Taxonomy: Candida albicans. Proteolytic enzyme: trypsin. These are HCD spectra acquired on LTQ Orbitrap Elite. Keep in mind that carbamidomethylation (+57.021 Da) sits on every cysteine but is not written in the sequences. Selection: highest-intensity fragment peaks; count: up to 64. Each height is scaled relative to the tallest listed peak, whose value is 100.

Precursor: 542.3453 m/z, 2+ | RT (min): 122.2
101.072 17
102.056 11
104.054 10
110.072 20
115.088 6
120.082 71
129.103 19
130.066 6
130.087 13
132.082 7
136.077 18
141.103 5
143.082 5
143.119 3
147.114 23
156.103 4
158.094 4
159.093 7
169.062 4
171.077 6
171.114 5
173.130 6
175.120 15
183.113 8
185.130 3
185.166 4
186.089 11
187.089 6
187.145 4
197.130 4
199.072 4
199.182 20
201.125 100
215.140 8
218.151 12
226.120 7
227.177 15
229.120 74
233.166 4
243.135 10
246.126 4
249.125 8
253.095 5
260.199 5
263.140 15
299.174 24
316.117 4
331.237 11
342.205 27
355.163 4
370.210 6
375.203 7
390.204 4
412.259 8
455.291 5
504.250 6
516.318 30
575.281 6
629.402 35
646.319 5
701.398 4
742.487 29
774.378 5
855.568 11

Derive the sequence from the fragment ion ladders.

Given a precursor m/z of 542.3453 and a charge of 2+, the neutral mass equals 1082.676 Da.

From the C-terminus, the y series, with water plus one proton (19.018) as its origin:
y1 147.114: +128.096 = K
y2 218.151: +71.037 = A
y3 331.237: +113.086 = L/I
y5 516.318: +185.081 = a gap that may be A + N, or G + Q (this step gives no order)
y6 629.402: +113.084 = L/I
y7 742.487: +113.085 = L/I
y8 855.568: +113.081 = L/I
Delta (MH+ - last y): 228.12 = a gap that may be D + L/I, or E + V (this step gives no order)

Starting from a proton (1.007), the b series reads from the N-terminus:
b2 229.120: +228.113 = a gap that may be D + L/I, or E + V, or M + P (this step gives no order)
b3 342.205: +113.085 = L/I
b4 455.291: +113.086 = L/I

Sequence with mass gaps: [228.113 Da]LLL[185.081 Da]LAK. Any L could be I.

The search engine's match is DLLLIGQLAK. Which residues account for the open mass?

DL accounts for the 228.113 gap (calc. 228.111).
GQ accounts for the 185.081 gap (calc. 185.080).
Whole peptide: calculated 1082.670 Da, measured 1082.676.

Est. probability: 0.99
Marked peaks: 101.07 -> imm(Q) | 129.10 -> y1-H2O | 130.09 -> y1-NH3 | 143.12 -> internal-IG-CO | 147.11 -> y1 | 158.09 -> internal-GQ-CO | 171.11 -> internal-IG | 185.13 -> internal-LA | 186.09 -> internal-GQ | 199.18 -> internal-LL-CO | 201.13 -> a2 | 218.15 -> y2 | 227.18 -> internal-LL | 229.12 -> b2 | 299.17 -> internal-IGQ | 331.24 -> y3 | 342.21 -> b3 | 370.21 -> internal-GQLA | 412.26 -> internal-LIGQ | 455.29 -> b4 | 516.32 -> y5 | 629.40 -> y6 | 742.49 -> y7 | 855.57 -> y8